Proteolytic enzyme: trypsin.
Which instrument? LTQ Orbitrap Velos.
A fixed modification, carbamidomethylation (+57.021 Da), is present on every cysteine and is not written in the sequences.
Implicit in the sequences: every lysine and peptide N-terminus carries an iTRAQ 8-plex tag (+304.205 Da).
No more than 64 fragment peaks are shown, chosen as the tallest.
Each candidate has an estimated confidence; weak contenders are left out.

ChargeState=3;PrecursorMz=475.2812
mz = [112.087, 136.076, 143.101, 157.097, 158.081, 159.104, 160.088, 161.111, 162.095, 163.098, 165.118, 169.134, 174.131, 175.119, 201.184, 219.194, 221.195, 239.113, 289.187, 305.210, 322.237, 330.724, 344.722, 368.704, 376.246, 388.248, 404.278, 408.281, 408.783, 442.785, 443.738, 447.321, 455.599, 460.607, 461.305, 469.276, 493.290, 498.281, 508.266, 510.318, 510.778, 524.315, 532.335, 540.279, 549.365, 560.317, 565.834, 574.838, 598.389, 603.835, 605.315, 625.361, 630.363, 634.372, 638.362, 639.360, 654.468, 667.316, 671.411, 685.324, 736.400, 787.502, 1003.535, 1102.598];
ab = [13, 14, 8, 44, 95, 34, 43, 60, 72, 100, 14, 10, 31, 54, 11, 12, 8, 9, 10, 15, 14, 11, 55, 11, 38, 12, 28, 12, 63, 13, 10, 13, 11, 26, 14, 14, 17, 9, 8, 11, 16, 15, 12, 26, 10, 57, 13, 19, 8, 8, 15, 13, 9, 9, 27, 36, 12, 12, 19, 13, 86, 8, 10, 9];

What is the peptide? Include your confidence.
VGARPVYTTR
ID confidence: firm
Alternatives: nothing close

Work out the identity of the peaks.
112.087 (Imm-R-NH3); 136.076 (Imm-Y); 175.119 (y(1)+); 305.210 (intact tag); 344.722 (b(4)++); 368.704 (y(6)++); 404.278 (b(1)+); 442.785 (b(6)++); 461.305 (b(2)+); 469.276 (prec-H2O+++); 510.778 (y(9)++); 524.315 (b(7)++); 532.335 (b(3)+); 540.279 (y(4)+); 565.834 (b(8)-H2O++); 574.838 (b(8)++); 625.361 (b(9)++); 671.411 (b(4)-NH3+); 736.400 (y(6)+); 1003.535 (y(9)-NH3+)

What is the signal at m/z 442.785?
The m/z 442.785 peak is b(6)++, meaning the first 6 residues (VGARPV), charge 2+.

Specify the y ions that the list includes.
y1, y4, y6 and y9.